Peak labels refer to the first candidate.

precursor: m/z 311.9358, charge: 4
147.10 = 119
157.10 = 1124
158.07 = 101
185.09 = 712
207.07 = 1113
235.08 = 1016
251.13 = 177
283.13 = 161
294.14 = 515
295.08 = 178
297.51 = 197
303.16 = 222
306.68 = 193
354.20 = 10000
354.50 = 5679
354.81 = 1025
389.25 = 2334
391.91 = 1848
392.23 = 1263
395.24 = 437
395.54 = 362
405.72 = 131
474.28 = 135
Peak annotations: 389.25 y3 +IEK, 354.20 y8^3+, 391.91 y9^3+ +L, 185.09 b2 +AL, 157.10 a2
Best match: ALLHQHRIEK
Reliability: 99%
Mods: none
Elemental formula: C55H93N19O14
Cleavages seen: 3 of 9
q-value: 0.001
Protein: Inosine-5'-monophosphate dehydrogenase (guaB, A0A1E7YKA4)
Residues: 171-180

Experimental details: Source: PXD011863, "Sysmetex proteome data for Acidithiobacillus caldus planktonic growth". Organism of origin: Acidithiobacillus caldus. Sample details: material: planktonic cells. Proteolysis: trypsin. Instrument = LTQ Orbitrap Elite. MS2 resolution: low (0.5 m/z tolerance).